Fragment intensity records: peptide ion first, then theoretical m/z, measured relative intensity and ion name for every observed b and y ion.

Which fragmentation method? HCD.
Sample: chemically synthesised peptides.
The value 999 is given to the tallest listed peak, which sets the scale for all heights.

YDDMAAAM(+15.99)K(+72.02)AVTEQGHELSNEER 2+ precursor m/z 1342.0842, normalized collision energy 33
1428.64 999 y12+, 1070.49 655 y9+, 747.36 616 y6+, 1327.59 598 y11+, 634.28 597 y5+,
1598.74 594 y14+, 394.12 540 b3+, 1798.86 491 y15+, 1527.70 488 y13+, 1198.54 375 y10+,
175.12 372 y1+, 876.41 316 y7+, 547.25 251 y4+, 1013.46 246 y8+, 738.28 226 b7+,
304.16 224 y2+, 667.24 198 b6+, 1156.46 187 b10+, 596.20 180 b5+, 1145.53 167 y20++

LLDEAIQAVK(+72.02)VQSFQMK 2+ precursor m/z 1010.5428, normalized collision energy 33
1067.56 999 y8+, 867.44 861 y7+, 1365.72 851 y11+, 1237.66 775 y10+, 640.31 763 y5+,
542.28 679 b5+, 1166.62 679 y9+, 768.37 587 y6+, 342.20 503 b3+, 553.28 394 y4+,
227.18 320 b2+, 406.21 289 y3+, 1478.80 269 y12+, 278.15 267 y2+, 147.11 265 y1+,
471.24 232 b4+, 655.37 153 b6+, 854.46 129 b8+, 1549.84 112 y13+

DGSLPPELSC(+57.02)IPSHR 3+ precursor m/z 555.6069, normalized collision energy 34
173.06 999 b2+, 646.82 441 y11++, 175.12 320 y1+, 496.26 179 y4+, 598.30 164 y10++,
260.09 123 b3+, 969.49 111 y8+, 856.41 102 y7+, 1195.59 55 y10+, 769.38 48 y6+

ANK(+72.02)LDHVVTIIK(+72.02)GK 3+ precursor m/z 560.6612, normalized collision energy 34
404.25 999 y3+, 731.47 948 y6+, 517.33 913 y4+, 830.53 765 y7+, 747.95 465 y12++,
204.13 453 y2+, 386.20 404 b3+, 630.42 320 y5+, 186.09 303 b2+, 751.37 270 b6+,
929.60 260 y8+, 376.19 217 b6++, 850.44 216 b7+, 533.83 199 y9++, 147.11 183 y1+,
804.97 147 y13++, 647.89 136 y11++, 591.35 119 y10++, 949.51 72 b8+, 1066.66 60 y9+,
1181.69 58 y10+, 425.72 55 b7++, 614.31 40 b5+, 499.29 39 b4+, 1294.77 34 y11+,
525.78 26 b9++, 259.17 22 y4++

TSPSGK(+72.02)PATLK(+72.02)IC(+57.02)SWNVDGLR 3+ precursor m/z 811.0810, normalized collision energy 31
175.12 999 y1+, 345.22 908 y3+, 946.47 494 y8+, 559.32 346 y5+, 859.44 329 y7+,
630.31 321 b6+, 673.36 277 y6+, 1212.65 190 b11+, 288.20 174 y2+, 430.19 168 b5+,
286.14 147 b3+, 1044.01 118 b18++, 460.25 117 y4+, 189.09 89 b2+, 798.40 68 b8+,
1012.53 51 b10+, 606.83 42 b11++, 337.19 25 y6++, 879.94 19 b15++

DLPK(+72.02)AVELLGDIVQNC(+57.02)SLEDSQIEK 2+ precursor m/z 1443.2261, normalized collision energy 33
597.32 999 b5+, 604.33 512 y5+, 825.44 481 b7+, 938.52 466 b8+, 147.11 452 y1+,
719.36 340 y6+, 848.40 292 y7+, 389.24 280 y3+, 229.12 273 b2+, 696.39 239 b6+,
526.29 236 b4+, 1048.52 165 y9+, 326.17 158 b3+, 839.46 157 b15++, 1051.60 154 b9+,
961.48 122 y8+, 276.16 109 y2+

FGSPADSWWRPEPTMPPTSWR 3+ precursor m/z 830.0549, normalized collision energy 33
957.46 999 y15++, 743.38 889 y6+, 1099.02 771 y18++, 1014.97 737 y16++, 1050.49 731 y17++,
205.10 527 b2+, 372.20 471 y6++, 820.90 425 y13++, 1171.04 348 y20++, 1072.52 343 y9+,
1298.62 324 y11+, 646.33 293 y5+, 913.94 278 y14++, 292.13 183 b3+, 727.86 182 y12++,
175.12 177 y1+, 1142.53 145 y19++, 874.42 125 y7+, 323.67 87 y5++, 536.77 56 y9++,
975.47 49 y8+, 549.28 29 y4+, 389.18 27 b4+, 460.22 25 b5+, 448.23 25 y3+,
1190.54 24 b10+, 649.81 23 y11++

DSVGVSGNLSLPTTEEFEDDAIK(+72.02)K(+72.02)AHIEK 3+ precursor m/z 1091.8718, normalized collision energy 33
359.16 999 b4+, 526.30 617 y4+, 1123.05 613 y18++, 797.45 371 y6+, 597.34 364 y5+,
1540.79 335 y12+, 997.57 312 y7+, 302.13 302 b3+, 1296.72 275 y10+, 1110.65 233 y8+,
147.11 217 y1+, 458.22 216 b5+, 276.16 201 y2+, 203.07 197 b2+

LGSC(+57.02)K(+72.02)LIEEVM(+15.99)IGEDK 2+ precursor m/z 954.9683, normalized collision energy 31
561.29 999 y5+, 448.20 936 y4+, 1178.56 771 y10+, 708.32 689 y6+, 1291.65 602 y11+,
1348.65 602 b11+, 936.43 550 y8+, 418.18 503 b4+, 171.11 426 b2+, 262.14 416 y2+,
807.39 363 y7+, 147.11 330 y1+, 759.88 315 b13++, 258.14 234 b3+, 731.38 209 b6+,
391.18 139 y3+, 746.38 65 y12++, 1491.76 62 y12+, 646.33 51 y11++, 674.83 51 b11++,
731.37 41 b12++, 898.43 36 y15++, 1518.75 22 b13+, 1102.54 15 b9+, 844.46 14 b7+,
881.92 14 b15++